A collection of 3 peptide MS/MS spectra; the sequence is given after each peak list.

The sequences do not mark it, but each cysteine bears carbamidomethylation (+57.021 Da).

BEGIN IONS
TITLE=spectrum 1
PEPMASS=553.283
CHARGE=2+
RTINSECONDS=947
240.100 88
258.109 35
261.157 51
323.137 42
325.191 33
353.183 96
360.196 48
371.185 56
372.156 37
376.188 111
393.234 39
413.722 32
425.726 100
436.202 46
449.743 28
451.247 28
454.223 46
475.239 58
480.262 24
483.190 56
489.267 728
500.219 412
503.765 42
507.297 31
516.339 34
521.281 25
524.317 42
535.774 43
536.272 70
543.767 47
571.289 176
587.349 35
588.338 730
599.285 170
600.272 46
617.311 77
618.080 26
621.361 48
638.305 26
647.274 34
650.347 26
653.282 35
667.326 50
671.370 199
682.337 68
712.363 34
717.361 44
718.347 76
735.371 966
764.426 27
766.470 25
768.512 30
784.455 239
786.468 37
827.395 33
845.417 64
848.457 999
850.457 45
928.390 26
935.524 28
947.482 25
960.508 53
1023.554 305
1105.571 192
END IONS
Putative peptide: EQIM[+15.9949]VLN[+0.9840]NK
Estimated confidence: 95%
Formula: C46H80N12O17S
Bond coverage: 6 of 8
Stretches of unproven order: E1-Q2, N8-K9
Matched peaks: 848.457: y7 | 735.371: y6 | 588.338: y5 | 489.267: y4 | 500.219: b4-H2O | 784.455: y7-CH4SO | 671.370: y6-CH4SO | 599.285: b5-H2O | 376.188: y3 | 353.183: b3-H2O | 240.100: b2-H2O | 718.347: y6-NH3 | 845.417: b7 | 261.157: y2 | 360.196: int. IM[+15.9949]V | 600.272: b5-NH3 | 258.109: b2 | 712.363: b6-H2O | 827.395: b7-H2O | 521.281: prec-CH4SO^2

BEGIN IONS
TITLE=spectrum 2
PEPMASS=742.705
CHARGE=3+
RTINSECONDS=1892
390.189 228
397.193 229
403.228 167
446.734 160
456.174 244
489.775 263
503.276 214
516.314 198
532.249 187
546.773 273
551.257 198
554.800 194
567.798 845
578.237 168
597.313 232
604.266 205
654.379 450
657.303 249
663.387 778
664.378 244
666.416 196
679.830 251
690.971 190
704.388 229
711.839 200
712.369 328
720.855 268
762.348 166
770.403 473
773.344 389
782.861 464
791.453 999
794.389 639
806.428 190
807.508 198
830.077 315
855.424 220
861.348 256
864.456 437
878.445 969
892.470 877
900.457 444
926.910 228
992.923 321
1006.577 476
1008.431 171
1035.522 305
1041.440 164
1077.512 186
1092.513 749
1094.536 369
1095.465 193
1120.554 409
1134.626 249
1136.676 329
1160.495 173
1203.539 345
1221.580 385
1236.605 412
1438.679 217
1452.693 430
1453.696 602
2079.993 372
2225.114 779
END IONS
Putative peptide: LGEHNIEVLEGN[+0.9840]EQFINAAK
Estimated confidence: 90%
Runners-up: LGEHNIEVLEGNEQ[+0.9840]FINAAK (confidence 5%)
The peaks do not settle the modification site.
Formula: C97H152N26O34
Bond coverage: 11 of 19
Stretches of unproven order: L1-N5, I6-E7, N12-E13, N17-A19
Matched peaks for the first candidate: 791.453: y7 | 892.470: b8 | 567.798: b10^2 | 663.387: y6 | 1092.513: y10 | 1221.580: y11 | 2079.993: b19 | 1035.522: y9 | 546.773: y10^2 | 397.193: b7^2 | 503.276: b9^2 | 551.257: b5 | 516.314: y5 | 403.228: y4 | 446.734: b8^2

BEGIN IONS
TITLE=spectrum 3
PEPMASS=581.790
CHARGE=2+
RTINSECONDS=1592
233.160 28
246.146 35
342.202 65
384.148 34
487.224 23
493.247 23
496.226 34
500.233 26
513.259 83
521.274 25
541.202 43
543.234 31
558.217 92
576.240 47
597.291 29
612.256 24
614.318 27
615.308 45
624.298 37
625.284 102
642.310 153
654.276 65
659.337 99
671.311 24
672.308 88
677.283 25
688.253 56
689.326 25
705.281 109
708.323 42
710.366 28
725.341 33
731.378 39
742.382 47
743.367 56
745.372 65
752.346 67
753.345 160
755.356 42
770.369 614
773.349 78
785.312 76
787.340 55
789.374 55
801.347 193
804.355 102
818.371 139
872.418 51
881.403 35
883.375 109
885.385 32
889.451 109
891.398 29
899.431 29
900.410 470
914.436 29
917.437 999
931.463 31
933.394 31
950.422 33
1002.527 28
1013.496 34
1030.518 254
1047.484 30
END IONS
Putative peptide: VLEGNEQFIN
Estimated confidence: 99%
Formula: C51H79N13O18
Bond coverage: 6 of 9
Stretches of unproven order: V1-L2, G4-E6
Matched peaks: 917.437: b8 | 770.369: b7 | 900.410: b8-NH3 | 1030.518: b9 | 753.345: b7-NH3 | 642.310: b6 | 804.355: y7-NH3 | 625.284: b6-NH3 | 342.202: b3 | 624.298: b6-H2O | 246.146: y2 | 1013.496: b9-NH3 | 950.422: y8 | 933.394: y8-NH3 | 899.431: b8-H2O | 1002.527: a9 | 614.318: a6 | 521.274: y4

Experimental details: Proteins were subjected to digestion with trypsin. Tandem mass spectra were obtained on timsTOF Pro.